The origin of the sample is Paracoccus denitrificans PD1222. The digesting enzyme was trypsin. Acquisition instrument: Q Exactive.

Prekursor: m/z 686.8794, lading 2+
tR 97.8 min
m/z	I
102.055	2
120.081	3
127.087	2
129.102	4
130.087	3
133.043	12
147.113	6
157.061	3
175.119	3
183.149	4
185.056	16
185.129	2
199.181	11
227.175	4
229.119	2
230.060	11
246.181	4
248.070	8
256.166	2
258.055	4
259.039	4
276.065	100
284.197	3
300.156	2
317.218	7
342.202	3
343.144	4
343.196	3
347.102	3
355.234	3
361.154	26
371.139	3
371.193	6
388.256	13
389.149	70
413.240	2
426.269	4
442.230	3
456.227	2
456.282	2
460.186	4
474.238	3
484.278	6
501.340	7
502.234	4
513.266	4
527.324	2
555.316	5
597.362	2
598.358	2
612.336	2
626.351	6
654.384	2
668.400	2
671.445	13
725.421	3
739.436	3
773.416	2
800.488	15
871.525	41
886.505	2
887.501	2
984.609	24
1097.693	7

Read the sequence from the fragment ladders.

With m/z 686.8794 and charge 2+, the precursor has a neutral mass of 1371.744 Da.

Series: y; read from: C-terminus; start: water plus a proton (19.018):
y1 147.113: +128.095 = K
y2 246.181: +99.068 = V
y3 317.218: +71.037 = A
y4 388.256: +71.038 = A
y5 501.340: +113.084 = L/I
y7 671.445: +170.105 = possibly A + V, or G + L/I (order not shown)
y8 800.488: +129.043 = E
y9 871.525: +71.037 = A
y10 984.609: +113.084 = L/I
y11 1097.693: +113.084 = L/I
From the last y ion up to MH+: 275.06 = possibly C(+57.02) + D (order not shown)

b ions: N-terminus first, starting mass one proton (1.007):
b2 276.065: +275.058 = possibly C(+57.02) + D (order not shown)
b3 389.149: +113.084 = L/I
b4 502.234: +113.085 = L/I

These steps get as far as <gap 275.058>LLAE<gap 170.105>LAAVK, leaving the gaps open. Read L as L or I.

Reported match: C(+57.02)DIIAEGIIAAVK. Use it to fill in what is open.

C(+57.02)D accounts for the 275.058 gap (calc. 275.058).
GI accounts for the 170.105 gap (calc. 170.106).
Peptide mass: 1371.743 Da (calculated).

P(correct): 0.99
What each peak is: 147.113 is y1 | 246.181 is y2 | 317.218 is y3 | 388.256 is y4 | 501.340 is y5 | 671.445 is y7 | 800.488 is y8 | 871.525 is y9 | 984.609 is y10 | 1097.693 is y11 | 276.065 is b2 | 389.149 is b3 | 502.234 is b4 | 129.102 is y1-18 | 130.087 is y1-17 | 258.055 is b2-18 | 371.139 is b3-18 | 133.043 is a1 | 248.070 is a2 | 361.154 is a3 | 474.238 is a4 | 185.129 is int. IA | 199.181 is int. II-28 | 227.175 is int. II | 229.119 is int. DI | 256.166 is int. IAA | 284.197 is int. GII | 300.156 is int. EGI | 342.202 is int. DII | 355.234 is int. GIIA | 371.193 is int. IAEG | 413.240 is int. DIIA | 102.055 is immonium E